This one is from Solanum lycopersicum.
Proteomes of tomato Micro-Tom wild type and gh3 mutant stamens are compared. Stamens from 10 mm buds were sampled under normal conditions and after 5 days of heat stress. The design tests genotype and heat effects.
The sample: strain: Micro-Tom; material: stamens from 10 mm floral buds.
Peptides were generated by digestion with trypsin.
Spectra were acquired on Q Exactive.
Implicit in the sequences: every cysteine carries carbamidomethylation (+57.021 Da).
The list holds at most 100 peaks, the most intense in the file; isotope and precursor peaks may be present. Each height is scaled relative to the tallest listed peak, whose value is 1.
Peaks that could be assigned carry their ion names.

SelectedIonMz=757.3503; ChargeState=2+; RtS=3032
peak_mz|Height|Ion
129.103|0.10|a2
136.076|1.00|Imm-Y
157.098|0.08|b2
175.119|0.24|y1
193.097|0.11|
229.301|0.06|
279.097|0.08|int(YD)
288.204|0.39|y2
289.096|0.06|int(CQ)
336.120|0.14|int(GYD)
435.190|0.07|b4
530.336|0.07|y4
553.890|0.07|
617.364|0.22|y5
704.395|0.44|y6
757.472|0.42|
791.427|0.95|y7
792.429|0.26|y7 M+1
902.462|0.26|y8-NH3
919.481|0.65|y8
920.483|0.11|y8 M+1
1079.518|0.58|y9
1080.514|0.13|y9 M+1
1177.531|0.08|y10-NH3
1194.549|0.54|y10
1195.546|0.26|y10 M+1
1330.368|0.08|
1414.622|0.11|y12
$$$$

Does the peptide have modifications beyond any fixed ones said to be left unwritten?
The answer is no.

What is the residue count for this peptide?
13 residues long.

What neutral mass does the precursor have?
The value is 1512.686 Da, the product of (m/z − 1.00728) and 2.

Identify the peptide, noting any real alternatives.
#1 VGYDCQSSSLEIR | 99%

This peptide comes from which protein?
pyridoxal kinase (A0A3Q7FCA0), residues 248 to 260.

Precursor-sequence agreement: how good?
-1.2 ppm, based on a calculated m/z of 757.3512.

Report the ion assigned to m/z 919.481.
m/z 919.481, ion y8, the last 8 residues (QSSSLEIR), charge 1+.